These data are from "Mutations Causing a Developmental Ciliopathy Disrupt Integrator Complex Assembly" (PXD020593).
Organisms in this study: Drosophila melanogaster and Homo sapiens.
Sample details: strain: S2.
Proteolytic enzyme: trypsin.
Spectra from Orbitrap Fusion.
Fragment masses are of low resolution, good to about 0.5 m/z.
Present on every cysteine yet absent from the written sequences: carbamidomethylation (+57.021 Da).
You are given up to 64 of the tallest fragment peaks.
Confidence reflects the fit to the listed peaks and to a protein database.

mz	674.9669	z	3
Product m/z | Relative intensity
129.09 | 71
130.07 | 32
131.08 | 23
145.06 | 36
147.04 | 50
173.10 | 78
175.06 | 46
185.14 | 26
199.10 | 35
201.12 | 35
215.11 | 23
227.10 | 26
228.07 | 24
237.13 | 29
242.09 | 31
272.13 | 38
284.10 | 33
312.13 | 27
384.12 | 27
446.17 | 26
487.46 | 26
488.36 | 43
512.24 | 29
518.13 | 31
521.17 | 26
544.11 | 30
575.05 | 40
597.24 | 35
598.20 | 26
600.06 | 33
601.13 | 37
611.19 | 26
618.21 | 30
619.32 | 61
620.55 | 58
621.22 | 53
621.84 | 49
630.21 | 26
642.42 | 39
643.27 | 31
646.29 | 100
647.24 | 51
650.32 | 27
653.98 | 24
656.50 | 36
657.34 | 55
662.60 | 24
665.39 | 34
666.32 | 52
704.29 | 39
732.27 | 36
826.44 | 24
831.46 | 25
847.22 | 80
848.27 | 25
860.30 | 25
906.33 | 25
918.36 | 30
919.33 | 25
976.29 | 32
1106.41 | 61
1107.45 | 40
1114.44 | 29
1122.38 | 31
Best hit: FVHSTCDEEADLTAYHK
Estimated confidence: 99%
Mods: only the fixed ones; Precursor error: -0.0 ppm; Matched intensity: 21%; Cleavages seen: 8 of 16; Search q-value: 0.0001; From protein: HL01030p (Lpt, Q9W1H0); Species: Drosophila melanogaster; Precursor neutral mass: 2021.879 Da
Fragment matches: 147.04 [y1] | 284.10 [y2] | 384.12 [b3] | 518.13 [y4] | 619.32 [y5] | 646.29 [b11++ or y11++] | 732.27 [b6 or y6] | 847.22 [b7] | 848.27 [b7 isotope] | 918.36 [y8] | 976.29 [b8]